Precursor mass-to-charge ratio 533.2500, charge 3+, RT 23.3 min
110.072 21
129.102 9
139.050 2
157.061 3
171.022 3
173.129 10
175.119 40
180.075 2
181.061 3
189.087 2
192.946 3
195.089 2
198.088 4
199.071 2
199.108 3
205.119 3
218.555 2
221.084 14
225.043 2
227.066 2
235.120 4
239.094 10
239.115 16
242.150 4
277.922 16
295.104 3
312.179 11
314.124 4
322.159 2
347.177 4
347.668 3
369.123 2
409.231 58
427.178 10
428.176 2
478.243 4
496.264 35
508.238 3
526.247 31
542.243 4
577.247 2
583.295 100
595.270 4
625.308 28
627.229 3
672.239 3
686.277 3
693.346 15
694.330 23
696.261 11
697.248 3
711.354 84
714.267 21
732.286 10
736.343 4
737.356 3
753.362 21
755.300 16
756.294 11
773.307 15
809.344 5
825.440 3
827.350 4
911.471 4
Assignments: 175.119 (y1+), 312.179 (y2+), 409.231 (y3+), 205.119 (y3++), 496.264 (y4+), 583.295 (y5+), 711.354 (y6+), 911.471 (y8+), 239.115 (b2+), 427.178 (b4+), 526.247 (b5+), 686.277 (b6+), 773.307 (b7+), 693.346 (y6-H2O+), 694.330 (y6-NH3+), 347.177 (y6-H2O++), 347.668 (y6-NH3++), 508.238 (b5-H2O+), 755.300 (b7-H2O+), 542.243 (b10-H2O++), 235.120 (internal PH), 242.150 (internal IQ), 110.072 (immonium H)
Match: HTMGVC[Carbamidomethyl]SIQSSPHR as its M+1 isotope (prob. 90%)
Molecular formula: C64H105N23O21S2 | Matched intensity: 67% | Bond coverage: 11 of 13 | Protein: Diphthine methyltransferase (DPH7, Q9BTV6) | Measured neutral mass: 1596.728 Da (M+1 peak) | Stretches of unproven order: H1-T2, M3-G4

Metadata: Sampled organism(s): Homo sapiens. The protease used was trypsin. How were the ions fragmented? By HCD.